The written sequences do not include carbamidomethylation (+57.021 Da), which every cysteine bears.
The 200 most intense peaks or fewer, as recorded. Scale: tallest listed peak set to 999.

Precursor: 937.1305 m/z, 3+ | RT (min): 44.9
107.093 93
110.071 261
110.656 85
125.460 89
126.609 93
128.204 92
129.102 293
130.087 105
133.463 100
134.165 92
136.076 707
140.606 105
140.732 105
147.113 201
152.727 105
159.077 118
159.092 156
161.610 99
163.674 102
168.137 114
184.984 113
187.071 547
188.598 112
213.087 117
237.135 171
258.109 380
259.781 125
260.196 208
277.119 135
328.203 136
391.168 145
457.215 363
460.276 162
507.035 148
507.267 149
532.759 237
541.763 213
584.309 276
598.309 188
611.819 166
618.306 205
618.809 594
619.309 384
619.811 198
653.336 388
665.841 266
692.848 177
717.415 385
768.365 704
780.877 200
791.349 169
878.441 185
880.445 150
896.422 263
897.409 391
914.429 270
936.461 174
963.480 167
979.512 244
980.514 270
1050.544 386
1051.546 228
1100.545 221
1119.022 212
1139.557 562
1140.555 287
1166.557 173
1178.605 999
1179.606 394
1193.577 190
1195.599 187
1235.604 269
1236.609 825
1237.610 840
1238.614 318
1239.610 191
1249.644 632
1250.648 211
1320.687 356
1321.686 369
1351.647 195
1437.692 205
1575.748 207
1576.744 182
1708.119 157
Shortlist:
1) EGNRPVDEKGLYMAAGAAFDSGIEAIK | very high, 99%
Modified residues: none
Mass error: -2.0 ppm
Intensity explained: 46%
Cleavages seen: 17 of 26
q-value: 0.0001
Neutral mass: 2808.370 Da
Labelled peaks:
147.113	y1
260.196	y2
460.276	y4
717.415	y7
979.512	y9
1050.544	y10
1178.605	y12
1249.644	y13
1320.687	y14
187.071	b2
457.215	b4
653.336	b6
768.365	b7
897.409	b8
541.763	b10²⁺
1195.599	b11
598.309	b11²⁺
780.877	b14²⁺
1119.022	b22²⁺
129.102	y1-H2O
130.087	y1-NH3
532.759	b10-H2O²⁺
1166.557	b23-H2O²⁺
159.077	a2
136.076	imm Y
980.514	y9 M+1
1051.546	y10 M+1
1179.606	y12 M+1
1250.648	y13 M+1
1321.686	y14 M+1

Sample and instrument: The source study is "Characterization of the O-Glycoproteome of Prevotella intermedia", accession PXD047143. The sample is from Prevotella intermedia ATCC 25611 = DSM 20706. Conditions of this sample: strain: ATCC 25611. enzyme=trypsin. Instrument | Orbitrap Fusion Lumos.